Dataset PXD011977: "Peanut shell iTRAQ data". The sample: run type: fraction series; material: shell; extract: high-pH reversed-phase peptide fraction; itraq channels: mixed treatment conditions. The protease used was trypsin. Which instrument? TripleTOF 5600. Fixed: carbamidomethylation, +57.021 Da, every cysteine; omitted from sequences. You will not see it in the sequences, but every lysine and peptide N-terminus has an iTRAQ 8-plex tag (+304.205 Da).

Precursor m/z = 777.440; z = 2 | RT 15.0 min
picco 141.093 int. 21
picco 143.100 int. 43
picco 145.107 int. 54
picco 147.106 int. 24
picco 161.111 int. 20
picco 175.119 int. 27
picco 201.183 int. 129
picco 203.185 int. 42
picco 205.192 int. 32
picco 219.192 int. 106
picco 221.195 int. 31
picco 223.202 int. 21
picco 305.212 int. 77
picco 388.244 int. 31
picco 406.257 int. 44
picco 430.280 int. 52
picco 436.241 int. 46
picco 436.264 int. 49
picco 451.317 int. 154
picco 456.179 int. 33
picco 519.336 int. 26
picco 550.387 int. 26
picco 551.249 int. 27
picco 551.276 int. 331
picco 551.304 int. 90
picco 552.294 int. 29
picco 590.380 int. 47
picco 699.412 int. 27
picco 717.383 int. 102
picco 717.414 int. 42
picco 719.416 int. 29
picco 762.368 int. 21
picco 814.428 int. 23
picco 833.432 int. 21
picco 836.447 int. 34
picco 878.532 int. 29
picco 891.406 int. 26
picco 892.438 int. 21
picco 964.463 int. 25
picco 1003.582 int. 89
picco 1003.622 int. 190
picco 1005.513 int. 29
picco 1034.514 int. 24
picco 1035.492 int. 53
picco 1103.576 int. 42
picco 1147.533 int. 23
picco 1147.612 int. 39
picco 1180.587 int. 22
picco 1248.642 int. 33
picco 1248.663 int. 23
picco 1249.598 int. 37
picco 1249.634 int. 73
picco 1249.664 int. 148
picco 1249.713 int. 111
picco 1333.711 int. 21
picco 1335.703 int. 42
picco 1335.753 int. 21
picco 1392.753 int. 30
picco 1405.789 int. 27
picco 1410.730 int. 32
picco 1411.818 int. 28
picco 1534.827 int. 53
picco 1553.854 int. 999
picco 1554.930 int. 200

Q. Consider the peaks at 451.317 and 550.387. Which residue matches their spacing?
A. It works out to 99.070, which fits valine (V) (residue mass 99.068).

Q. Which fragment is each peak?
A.
451.317 y1 +K
550.387 y2 +V
1003.622 y6
551.276 b2 +MD
762.368 b4 +PN
891.406 b5 +E
1103.576 b7 +LV
388.244 y4-NH3++
551.304 y7-NH3++
305.212 cleaved tag

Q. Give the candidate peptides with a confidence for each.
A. MDPNELVK 99%

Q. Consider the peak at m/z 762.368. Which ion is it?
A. The identity of the m/z 762.368 peak is b4: the first 4 residues (MDPN), charge 1+.

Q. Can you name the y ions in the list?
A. y1, y2 and y6.